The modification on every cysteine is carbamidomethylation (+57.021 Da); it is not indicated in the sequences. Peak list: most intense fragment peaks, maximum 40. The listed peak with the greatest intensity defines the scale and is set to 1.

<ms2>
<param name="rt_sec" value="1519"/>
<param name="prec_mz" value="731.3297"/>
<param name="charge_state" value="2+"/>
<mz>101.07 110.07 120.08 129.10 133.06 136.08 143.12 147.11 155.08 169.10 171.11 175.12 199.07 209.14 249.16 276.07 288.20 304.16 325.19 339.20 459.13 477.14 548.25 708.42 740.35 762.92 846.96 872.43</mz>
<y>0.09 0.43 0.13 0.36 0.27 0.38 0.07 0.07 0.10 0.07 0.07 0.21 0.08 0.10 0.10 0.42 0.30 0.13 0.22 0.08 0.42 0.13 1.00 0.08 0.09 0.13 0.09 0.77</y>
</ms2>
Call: DCNSIPNIPGSCK (confidence 90%)
PTMs: only the fixed ones | Explained intensity: 55% | Bonds covered: 5 of 12 | Protein's organism: Mus musculus | Precursor neutral mass: 1460.645 Da
What each peak is: 548.25 -> y_5; 872.43 -> y_8; 459.13 -> b_4-H2O; 276.07 -> b_2; 129.10 -> y_1-H2O; 325.19 -> int(IPN); 477.14 -> b_4; 155.08 -> int(PG); 147.11 -> y_1

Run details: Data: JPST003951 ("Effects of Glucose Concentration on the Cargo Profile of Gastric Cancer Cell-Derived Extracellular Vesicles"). Source organism: Mus musculus. Conditions of this sample: strain: GAN-KP gastric cancer cells; material: extracellular vesicles from conditioned medium. Proteins were subjected to digestion with trypsin. The experiment used Q Exactive as its mass spectrometer.